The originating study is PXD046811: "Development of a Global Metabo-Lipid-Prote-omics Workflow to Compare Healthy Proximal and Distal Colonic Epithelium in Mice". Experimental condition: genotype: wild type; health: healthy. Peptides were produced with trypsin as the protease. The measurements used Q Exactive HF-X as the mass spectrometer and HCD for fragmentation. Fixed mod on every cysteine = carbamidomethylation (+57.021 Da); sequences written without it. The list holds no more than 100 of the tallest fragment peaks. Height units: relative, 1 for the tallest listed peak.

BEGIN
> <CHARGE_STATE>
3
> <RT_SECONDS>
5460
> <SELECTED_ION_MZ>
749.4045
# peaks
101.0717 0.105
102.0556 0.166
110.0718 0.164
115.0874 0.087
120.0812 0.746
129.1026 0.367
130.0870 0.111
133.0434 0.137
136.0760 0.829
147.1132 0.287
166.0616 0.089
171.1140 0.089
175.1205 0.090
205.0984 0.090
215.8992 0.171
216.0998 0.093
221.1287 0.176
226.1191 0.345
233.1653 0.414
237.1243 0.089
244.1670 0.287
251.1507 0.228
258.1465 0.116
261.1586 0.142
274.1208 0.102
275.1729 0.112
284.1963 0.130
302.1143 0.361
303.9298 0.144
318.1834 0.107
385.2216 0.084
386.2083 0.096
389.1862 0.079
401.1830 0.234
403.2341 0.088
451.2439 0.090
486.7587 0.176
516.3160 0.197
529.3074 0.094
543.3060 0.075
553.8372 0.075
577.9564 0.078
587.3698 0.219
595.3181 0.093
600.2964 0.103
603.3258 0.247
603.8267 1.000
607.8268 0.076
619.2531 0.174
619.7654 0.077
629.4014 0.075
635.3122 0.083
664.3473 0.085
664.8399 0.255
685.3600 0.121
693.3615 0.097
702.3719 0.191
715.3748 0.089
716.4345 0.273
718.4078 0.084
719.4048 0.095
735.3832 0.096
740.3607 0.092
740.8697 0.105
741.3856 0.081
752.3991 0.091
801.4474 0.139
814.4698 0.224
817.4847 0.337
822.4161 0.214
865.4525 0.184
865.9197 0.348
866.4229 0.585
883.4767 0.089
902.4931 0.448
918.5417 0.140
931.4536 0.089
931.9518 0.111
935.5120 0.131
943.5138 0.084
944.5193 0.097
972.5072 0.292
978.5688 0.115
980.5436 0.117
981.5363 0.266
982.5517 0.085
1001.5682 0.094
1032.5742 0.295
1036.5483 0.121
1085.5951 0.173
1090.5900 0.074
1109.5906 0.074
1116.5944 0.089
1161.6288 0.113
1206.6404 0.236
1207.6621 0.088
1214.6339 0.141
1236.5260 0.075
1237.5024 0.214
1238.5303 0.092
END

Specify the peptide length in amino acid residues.
The peptide is 20 residues long.

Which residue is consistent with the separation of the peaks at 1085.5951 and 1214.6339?
The two peaks differ by 129.0388; this matches glutamate (E), residue mass 129.0426.

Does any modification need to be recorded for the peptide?
Negative.

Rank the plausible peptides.
FGIIRPGCALENTTSILQQK - 99%

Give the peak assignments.
ion	m/z
y1	147.1132
y2	275.1729
y3	403.2341
y4	516.3160
y5	629.4014
y6	716.4345
y7	817.4847
y8	918.5417
y9	1032.5742
y10	1161.6288
b2	205.0984
b3	318.1834
b5	587.3698
b8++	451.2439
b9	972.5072
b9++	486.7587
b10	1085.5951
b10++	543.3060
b11	1214.6339
b11++	607.8268
b12++	664.8399
b13++	715.3748
y1-H2O	129.1026
y1-NH3	130.0870
y2-NH3	258.1465
y3-H2O	385.2216
y3-NH3	386.2083
b8-H2O	883.4767
a9	944.5193
int GII	284.1963
imm. Q	101.0717
imm. E	102.0556
imm. F	120.0812
imm. C(cam)	133.0434

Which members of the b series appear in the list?
b2, b3, b5, b8, b9, b10, b11, b12 and b13.

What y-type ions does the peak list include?
y1, y2, y3, y4, y5, y6, y7, y8, y9 and y10.

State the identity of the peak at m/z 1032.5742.
The peak at m/z 1032.5742 is y9: the last 9 residues (NTTSILQQK), charge 1+.

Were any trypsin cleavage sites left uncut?
No missed cleavages.